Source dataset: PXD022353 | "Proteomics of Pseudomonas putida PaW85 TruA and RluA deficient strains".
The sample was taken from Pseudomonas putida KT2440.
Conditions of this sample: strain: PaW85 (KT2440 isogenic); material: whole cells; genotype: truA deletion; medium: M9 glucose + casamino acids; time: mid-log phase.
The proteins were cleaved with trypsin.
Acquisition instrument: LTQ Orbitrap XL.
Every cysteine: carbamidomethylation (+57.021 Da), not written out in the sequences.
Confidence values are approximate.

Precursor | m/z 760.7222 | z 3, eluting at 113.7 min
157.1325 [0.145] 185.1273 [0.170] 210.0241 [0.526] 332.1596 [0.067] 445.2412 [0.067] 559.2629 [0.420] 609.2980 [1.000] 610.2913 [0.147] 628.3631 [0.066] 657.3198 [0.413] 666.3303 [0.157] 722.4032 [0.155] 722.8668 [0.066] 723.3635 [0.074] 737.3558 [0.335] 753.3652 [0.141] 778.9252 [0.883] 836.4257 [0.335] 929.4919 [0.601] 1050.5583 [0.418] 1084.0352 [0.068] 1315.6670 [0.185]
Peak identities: y5+ (609.30) | y6+ (737.36) | y7+ (836.43) | y9+ (1050.56) | y18++ (1084.04) | b2+ (185.13) | b9++ (559.26) | b11++ (666.33) | b12++ (722.87) | b11-H2O++ (657.32) | a2+ (157.13) | b12++ M+1 (723.36)
Call: LAELCQHHQITLVQPSSYR [90%]
Mods: only the fixed ones | Error: -1.5 ppm | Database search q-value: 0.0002 | Protein: dTDP-4-dehydrorhamnose reductase (PP_0500, Q88QJ2) | Protein positions: 86-104 | Taxon: Pseudomonas putida | Measured neutral mass: 2279.145 Da | Order not shown by the fragments: E3-Q9, P15-R19